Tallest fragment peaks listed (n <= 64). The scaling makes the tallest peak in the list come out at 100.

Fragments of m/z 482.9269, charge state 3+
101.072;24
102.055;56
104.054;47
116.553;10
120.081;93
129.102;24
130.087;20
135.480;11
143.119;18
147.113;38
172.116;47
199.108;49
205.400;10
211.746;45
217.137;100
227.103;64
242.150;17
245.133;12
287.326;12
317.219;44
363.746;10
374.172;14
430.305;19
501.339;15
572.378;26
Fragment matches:
y1	147.113
y3	317.219
y4	430.305
y5	501.339
y6	572.378
b2	245.133
y1-H2O	129.102
y1-NH3	130.087
a2	217.137
int(PE-CO)	199.108
int(PE)	227.103
int(ALG)	242.150
int(PEF)	374.172
imm(Q)	101.072
imm(E)	102.055
imm(M)	104.054
imm(F)	120.081
First choice: MLPEFEQAALGLK (confidence 99%)
Modified residues: none
Elemental formula: C66H107N15O19S
Precursor mass error: +0.0 ppm
Bond coverage: 6 of 12
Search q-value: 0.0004
From protein: Trigger factor (tig, Q0KBK5)
Taxon: Cupriavidus necator
Order not shown by the fragments: M1-L2, P3-Q7, G11-L12

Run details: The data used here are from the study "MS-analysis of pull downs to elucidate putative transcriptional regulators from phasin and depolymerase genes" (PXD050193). This one is from Cupriavidus necator H16. Conditions of this sample: strain: Re2058/pCB113 (derived from H16); material: promoter pull-down eluate from crude protein extract; medium: mineral salts medium with canola oil and urea; treatment: promoter DNA pull-down. Digestion was done with trypsin. MS instrument: Q Exactive HF. These are deconvoluted peaks, so an ion of higher charge, the precursor included, can appear at its 1+ m/z.